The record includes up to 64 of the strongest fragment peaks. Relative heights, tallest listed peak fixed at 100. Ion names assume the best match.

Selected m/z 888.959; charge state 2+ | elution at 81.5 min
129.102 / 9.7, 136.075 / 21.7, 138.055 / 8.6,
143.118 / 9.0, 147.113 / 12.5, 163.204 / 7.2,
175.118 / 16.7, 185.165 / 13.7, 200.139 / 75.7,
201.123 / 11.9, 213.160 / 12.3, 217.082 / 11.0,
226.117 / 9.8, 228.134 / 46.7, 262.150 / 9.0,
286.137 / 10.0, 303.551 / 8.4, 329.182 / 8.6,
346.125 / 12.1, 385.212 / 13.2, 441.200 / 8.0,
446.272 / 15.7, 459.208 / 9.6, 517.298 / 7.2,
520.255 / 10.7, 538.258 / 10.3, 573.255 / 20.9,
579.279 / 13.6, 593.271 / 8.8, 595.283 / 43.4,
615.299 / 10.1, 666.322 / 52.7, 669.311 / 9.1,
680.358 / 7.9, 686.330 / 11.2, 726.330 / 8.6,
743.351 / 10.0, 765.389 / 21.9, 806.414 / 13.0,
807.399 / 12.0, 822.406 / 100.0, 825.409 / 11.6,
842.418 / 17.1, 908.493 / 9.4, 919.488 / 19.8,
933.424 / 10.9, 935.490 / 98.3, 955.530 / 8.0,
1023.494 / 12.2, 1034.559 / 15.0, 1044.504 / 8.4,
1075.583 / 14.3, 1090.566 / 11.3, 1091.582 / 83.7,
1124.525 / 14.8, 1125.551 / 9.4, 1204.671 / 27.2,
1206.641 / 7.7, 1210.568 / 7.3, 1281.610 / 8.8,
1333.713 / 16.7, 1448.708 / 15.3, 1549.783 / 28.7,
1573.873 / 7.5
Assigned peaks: [(175.118, "y1 +R"), (262.150, "y2 +S"), (538.258, "y4 +P[Oxidation]Y"), (595.283, "y5 +G"), (666.322, "y6 +A"), (765.389, "y7 +V"), (822.406, "y8 +G"), (935.490, "y9 +L"), (1034.559, "y10 +V"), (1091.582, "y11 +G"), (1204.671, "y12 +L"), (1333.713, "y13 +E"), (1549.783, "y15 +TD"), (228.134, "b2 +NI"), (329.182, "b3 +T"), (573.255, "b5 +DE"), (686.330, "b6 +L"), (743.351, "b7 +G"), (842.418, "b8 +V"), (520.255, "y4-H2O"), (669.311, "b6-NH3"), (726.330, "b7-NH3"), (825.409, "b8-NH3"), (200.139, "a2"), (185.165, "int(VL-CO)"), (213.160, "int(VL)"), (217.082, "int(TD)"), (346.125, "int(TDE)"), (459.208, "int(ITDE)"), (136.075, "imm(Y)")]
Possible sequences:
1) NITDELGVLGVAGP[Oxidation]YSR | 70%
2) something unlisted | 30%
Measured neutral mass: 1775.903 Da

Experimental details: Sample origin: Bos taurus. Conditions of this sample: strain: German Holstein; material: kidney cortex and medulla; medium: total mixed ration, 15% crude protein. Protein digestion was performed with trypsin. Instrument | Q Exactive HF.